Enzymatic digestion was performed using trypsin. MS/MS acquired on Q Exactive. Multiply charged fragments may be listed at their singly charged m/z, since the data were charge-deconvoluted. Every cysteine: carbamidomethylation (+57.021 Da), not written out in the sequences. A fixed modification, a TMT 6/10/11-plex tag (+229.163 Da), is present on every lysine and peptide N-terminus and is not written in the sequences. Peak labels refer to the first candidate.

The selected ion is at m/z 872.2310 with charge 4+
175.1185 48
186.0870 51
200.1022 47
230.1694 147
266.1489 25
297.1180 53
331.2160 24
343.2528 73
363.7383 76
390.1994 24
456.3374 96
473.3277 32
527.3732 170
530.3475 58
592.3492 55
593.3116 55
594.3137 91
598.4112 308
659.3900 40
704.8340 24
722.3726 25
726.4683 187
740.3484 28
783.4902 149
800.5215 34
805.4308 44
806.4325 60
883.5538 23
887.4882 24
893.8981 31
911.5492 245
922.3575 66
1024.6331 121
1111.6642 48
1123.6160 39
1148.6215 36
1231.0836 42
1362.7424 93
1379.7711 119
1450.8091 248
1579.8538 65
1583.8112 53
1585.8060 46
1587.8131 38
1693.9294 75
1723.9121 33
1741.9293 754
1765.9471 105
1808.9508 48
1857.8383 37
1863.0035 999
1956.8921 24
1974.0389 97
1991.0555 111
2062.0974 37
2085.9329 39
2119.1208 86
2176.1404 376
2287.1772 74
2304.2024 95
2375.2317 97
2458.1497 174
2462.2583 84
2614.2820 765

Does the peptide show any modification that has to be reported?
No modification to report.

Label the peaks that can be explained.
175.1185: y1 +R
887.4882: y8
1379.7711: y13
1450.8091: y14 +A
1579.8538: y15 +E
1765.9471: y17 +SV
1863.0035: y18 +P
1991.0555: y19 +Q
2062.0974: y20 +A
2119.1208: y21 +G
2176.1404: y22 +G
2304.2024: y23 +Q
2375.2317: y24 +A
2462.2583: y25 +S
343.2528: b1 +I
456.3374: b2 +L
527.3732: b3 +A
598.4112: b4 +A
726.4683: b5 +Q
783.4902: b6 +G
911.5492: b7 +Q
1024.6331: b8 +L
1111.6642: b9 +S
1123.6160: y10-17
1362.7424: y13-17
1974.0389: y19-17
2287.1772: y23-17
883.5538: a7
186.0870: internal QG
200.1022: internal AQ
230.1694: cleaved tag

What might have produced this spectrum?
ILAAQGQLSAQGGAQPSVEAPAAPRPTATQLTR [0.99]

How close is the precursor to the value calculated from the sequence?
The mass error is -0.1 ppm, as the calculated m/z is 872.2311.

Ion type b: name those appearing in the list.
b1, b2, b3, b4, b5, b6, b7, b8 and b9.

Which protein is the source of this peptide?
Mitochondrial glutamate carrier 1 (SLC25A22, Q9H936), residues 143 to 175.